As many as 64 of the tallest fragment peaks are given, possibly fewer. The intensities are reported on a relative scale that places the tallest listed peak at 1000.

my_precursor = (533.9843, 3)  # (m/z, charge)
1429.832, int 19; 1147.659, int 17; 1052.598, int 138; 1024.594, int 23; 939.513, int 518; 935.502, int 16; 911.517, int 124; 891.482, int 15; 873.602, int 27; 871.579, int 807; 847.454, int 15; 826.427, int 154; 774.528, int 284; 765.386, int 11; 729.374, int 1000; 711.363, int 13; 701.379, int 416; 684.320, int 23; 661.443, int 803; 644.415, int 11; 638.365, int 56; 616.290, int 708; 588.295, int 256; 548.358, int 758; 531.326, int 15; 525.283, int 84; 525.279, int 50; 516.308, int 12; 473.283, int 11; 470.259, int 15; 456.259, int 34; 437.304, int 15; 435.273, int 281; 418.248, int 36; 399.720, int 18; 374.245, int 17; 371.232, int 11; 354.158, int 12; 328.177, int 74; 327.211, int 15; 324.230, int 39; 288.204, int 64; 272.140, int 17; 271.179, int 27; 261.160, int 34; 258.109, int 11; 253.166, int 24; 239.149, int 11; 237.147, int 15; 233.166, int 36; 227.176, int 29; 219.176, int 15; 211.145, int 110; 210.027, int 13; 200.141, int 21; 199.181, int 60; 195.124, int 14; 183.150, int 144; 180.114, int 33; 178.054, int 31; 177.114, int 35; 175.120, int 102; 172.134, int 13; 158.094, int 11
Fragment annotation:
175.120 → y_1+ +R
288.204 → y_2+ +L
435.273 → y_3+ +F
548.358 → y_4+ +I
661.443 → y_5+ +I
774.528 → y_6+ +L
871.579 → y_7+ +P
1429.832 → y_11+
456.259 → b_3+ +(cam)-LRE
616.290 → b_4+ +C(cam)
729.374 → b_5+ +L
826.427 → b_6+ +P
939.513 → b_7+ +L
470.259 → b_7++
1052.598 → b_8+ +I
158.094 → y_1-NH3+
271.179 → y_2-NH3+
418.248 → y_3-NH3+
531.326 → y_4-NH3+
644.415 → y_5-NH3+
711.363 → b_5-H2O+
588.295 → a_4+
701.379 → a_5+
911.517 → a_7+
183.150 → LP-CO internal
199.181 → LI-CO internal
211.145 → LP internal
227.176 → LI internal
233.166 → IF-CO internal
261.160 → IF internal
324.230 → LPL internal
374.245 → IIF internal
Putative peptide: (cam)-LREC(cam)LPLIIFLR (prob. 70%); or LRE(cam)C(cam)LPLIIFLR (prob. 15%)
The doubt is over which residue is modified.

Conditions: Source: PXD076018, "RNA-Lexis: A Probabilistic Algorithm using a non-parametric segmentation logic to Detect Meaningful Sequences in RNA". The sample was taken from Homo sapiens. The protein sample was treated with trypsin for digestion. MS used: Orbitrap Exploris 480. The peak lists were processed by MaxQuant, which moves fragments of known charge to their 1+ m/z.